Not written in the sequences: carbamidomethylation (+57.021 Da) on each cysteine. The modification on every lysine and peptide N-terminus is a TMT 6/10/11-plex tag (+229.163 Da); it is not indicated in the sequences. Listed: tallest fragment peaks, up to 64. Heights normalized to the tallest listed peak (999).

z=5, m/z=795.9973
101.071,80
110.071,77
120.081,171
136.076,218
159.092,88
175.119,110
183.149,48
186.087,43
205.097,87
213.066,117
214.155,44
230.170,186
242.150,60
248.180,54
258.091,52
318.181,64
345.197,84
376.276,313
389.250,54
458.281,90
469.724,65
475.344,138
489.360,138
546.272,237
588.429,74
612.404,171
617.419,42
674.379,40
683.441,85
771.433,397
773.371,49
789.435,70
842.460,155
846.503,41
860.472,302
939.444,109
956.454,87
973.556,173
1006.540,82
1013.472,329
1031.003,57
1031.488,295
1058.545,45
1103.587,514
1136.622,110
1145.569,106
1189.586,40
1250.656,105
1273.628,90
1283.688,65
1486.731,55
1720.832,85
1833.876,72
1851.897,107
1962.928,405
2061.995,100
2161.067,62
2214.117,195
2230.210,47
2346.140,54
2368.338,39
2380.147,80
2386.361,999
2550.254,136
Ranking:
1. N[+0.9840]HEEEMKEFSNQVVGQVNVEMDATPGIDLTR | good
Modifications: deamidation on N1
Elemental formula: C163[13C]8H273N43[15N]2O59S2
Monoisotopic mass: 3974.9396 Da
Error: +2.6 ppm
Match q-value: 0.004
Species: Homo sapiens
Neutral mass: 3974.950 Da
Peak annotations:
1962.928	b12
771.433	y7
230.170	intact tag
120.081	F immonium
175.119	y1
2061.995	b13
1720.832	b10
345.197	b1
101.071	Q immonium
110.071	H immonium
2161.067	b14
1486.731	b8
2346.140	b16
389.250	y3
1058.545	y10
1189.586	y11
674.379	y6

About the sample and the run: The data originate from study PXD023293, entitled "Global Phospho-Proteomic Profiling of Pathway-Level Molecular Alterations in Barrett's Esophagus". The sample was taken from Homo sapiens. Conditions of this sample: material: esophageal biopsy; multiplexed: Barrett's esophagus, paired adjacent normal and non-Barrett's control biopsies. Digestion protease: trypsin. Data acquired on Q Exactive HF-X. Charge deconvolution was applied to those fragments whose charge was readable.